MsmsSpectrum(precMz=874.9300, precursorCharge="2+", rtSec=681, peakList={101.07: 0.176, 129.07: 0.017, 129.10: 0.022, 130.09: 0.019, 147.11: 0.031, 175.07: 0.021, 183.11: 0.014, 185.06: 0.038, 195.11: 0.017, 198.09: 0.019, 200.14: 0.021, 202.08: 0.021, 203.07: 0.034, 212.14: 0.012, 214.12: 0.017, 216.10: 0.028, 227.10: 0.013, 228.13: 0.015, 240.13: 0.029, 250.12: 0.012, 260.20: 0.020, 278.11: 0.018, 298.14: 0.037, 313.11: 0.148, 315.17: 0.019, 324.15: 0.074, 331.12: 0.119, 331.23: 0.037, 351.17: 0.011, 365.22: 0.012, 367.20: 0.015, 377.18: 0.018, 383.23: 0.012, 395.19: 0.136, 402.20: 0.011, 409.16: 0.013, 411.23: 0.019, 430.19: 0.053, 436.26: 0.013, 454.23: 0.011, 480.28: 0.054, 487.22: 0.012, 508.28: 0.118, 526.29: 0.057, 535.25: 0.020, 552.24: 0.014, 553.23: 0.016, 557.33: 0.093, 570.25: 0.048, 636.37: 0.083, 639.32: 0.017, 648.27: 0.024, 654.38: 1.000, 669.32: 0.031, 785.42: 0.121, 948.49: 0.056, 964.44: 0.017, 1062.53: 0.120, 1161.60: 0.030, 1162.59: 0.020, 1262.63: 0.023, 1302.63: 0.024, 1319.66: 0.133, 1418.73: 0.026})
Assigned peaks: 101.07 (Imm-Q) | 129.10 (y1-H2O) | 130.09 (y1-NH3) | 147.11 (y1) | 175.07 (a2) | 185.06 (b2-H2O) | 195.11 (internal-PP) | 198.09 (internal-SQ-H2O) | 200.14 (internal-QV-CO) | 203.07 (b2) | 214.12 (internal-VN) | 216.10 (internal-SQ) | 227.10 (internal-PE) | 228.13 (internal-QV) | 250.12 (internal-NY-CO) | 260.20 (y2) | 278.11 (internal-NY) | 298.14 (internal-PEA) | 313.11 (b3-H2O) | 315.17 (internal-SQV) | 324.15 (internal-PPE) | 331.12 (b3) | 331.23 (y3) | 377.18 (internal-VNY) | 395.19 (internal-PPEA) | 402.20 (a4) | 409.16 (internal-NYM) | 411.23 (internal-PEAI) | 430.19 (b4) | 487.22 (b5) | 508.28 (internal-PPEAI) | 557.33 (y5) | 570.25 (b6-H2O) | 636.37 (y6-H2O) | 654.38 (y6) | 669.32 (b7-H2O) | 785.42 (y7) | 948.49 (y8) | 964.44 (b9) | 1062.53 (y9) | 1161.60 (y10) | 1262.63 (y11) | 1302.63 (y12-NH3) | 1319.66 (y12) | 1418.73 (y13)
Matches:
1. DSQVGTVNYMPPEAIK (0.99)
Modifications: none
Mass error: +0.2 ppm
Explained intensity: 89%
Precursor neutral mass: 1747.845 Da

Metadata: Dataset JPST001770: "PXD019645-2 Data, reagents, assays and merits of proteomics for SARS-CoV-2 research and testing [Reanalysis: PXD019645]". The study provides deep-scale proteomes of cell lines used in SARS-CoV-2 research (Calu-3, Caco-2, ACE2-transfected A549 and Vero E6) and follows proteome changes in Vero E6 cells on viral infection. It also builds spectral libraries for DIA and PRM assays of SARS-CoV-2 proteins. The proteins underwent trypsin digestion. The instrument in this experiment was Orbitrap Fusion Lumos.